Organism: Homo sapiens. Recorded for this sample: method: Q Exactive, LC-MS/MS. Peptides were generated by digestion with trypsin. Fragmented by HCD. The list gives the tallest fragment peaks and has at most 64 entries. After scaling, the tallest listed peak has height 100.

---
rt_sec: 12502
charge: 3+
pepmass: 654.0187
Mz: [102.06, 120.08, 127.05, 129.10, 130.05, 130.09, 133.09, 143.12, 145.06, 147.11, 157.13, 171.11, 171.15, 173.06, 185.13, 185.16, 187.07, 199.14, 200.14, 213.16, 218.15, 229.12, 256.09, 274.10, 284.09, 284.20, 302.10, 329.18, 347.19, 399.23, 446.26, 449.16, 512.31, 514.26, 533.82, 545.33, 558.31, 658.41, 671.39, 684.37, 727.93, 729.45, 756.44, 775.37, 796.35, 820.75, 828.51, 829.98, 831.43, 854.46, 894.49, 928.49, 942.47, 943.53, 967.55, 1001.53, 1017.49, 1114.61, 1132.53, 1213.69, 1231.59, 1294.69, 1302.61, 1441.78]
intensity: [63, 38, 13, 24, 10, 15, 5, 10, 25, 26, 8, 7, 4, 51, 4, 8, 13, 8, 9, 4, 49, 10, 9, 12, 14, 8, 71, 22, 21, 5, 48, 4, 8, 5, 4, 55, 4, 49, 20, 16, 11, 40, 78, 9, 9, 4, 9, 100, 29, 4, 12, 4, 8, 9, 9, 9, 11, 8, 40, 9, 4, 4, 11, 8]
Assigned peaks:
- y1 +K, 147.11
- y2 +A, 218.15
- y3 +E, 347.19
- y4 +V, 446.26
- y5 +V, 545.33
- y6 +L, 658.41
- y7 +A, 729.45
- y8 +V, 828.51
- y9 +D, 943.53
- y12^2 +RLE, 671.39
- y13^2 +I, 727.93
- y14^2 +G, 756.44
- y15^2 +F, 829.98
- y16^2 +E, 894.49
- b2 +DG, 173.06
- b3 +E, 302.10
- b4 +F, 449.16
- b7 +GIR, 775.37
- b9 +LE, 1017.49
- b10 +D, 1132.53
- b11 +V, 1231.59
- b12 +A, 1302.61
- y1-H2O, 129.10
- y1-NH3, 130.09
- y2-H2O, 200.14
- y3-H2O, 329.18
- b3-H2O, 284.09
- a2, 145.06
- a3, 274.10
- GI-CO internal, 143.12
- AL-CO internal, 157.13
- GI internal, 171.11
- VV-CO internal, 171.15
- AL internal, 185.13
- LV-CO internal, 185.16
- GE internal, 187.07
- VV internal, 199.14
- LV internal, 213.16
- VE internal, 229.12
- VAL internal, 284.20
- DVAL internal, 399.23
- RLED internal, 514.26
- imm E, 102.06
- imm F, 120.08
Peptide matches: {"DGEFGIRLEDVALVVEAK": 0.99}
Modified residues: none; Molecular formula: C87H142N22O29; Intensity explained: 86%; Bonds covered: 15 of 17; Protein match: Xaa-Pro aminopeptidase 2 (XPNPEP2, O43895); Position in protein: 561-578